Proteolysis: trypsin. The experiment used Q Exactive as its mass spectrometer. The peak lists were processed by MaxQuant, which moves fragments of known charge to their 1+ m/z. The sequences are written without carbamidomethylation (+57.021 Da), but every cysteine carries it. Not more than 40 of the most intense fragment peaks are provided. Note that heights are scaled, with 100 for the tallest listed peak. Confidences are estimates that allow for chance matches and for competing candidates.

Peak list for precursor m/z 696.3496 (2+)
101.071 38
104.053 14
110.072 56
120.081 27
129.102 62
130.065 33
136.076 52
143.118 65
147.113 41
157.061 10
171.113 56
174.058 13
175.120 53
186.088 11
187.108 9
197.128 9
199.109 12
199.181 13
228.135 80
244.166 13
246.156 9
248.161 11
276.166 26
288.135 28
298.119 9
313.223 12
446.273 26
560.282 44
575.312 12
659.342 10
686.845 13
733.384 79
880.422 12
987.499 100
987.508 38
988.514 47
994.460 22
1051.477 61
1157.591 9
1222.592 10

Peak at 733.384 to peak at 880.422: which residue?
The gap is 147.038, which matches methionine (M) with oxidation, residue mass 147.035.

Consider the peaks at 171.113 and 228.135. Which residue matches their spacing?
The match is glycine (G): gap 57.022, residue mass 57.021.

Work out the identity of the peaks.
175.120 [y1 +R] | 276.166 [y2 +T] | 446.273 [y4 +GI] | 575.312 [y5 +E] | 733.384 [y7 +GT] | 880.422 [y8 +M(ox)] | 994.460 [y9 +N] | 1051.477 [y10 +G] | 171.113 [b2 +GL] | 228.135 [b3 +G] | 659.342 [y6-NH3] | 1157.591 [y12-CH4SO] | 143.118 [a2] | 104.053 [M immonium]

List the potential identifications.
GLGLGNM(ox)GTEGITR (confidence 99%)

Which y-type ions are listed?
y1, y2, y4, y5, y7, y8, y9 and y10.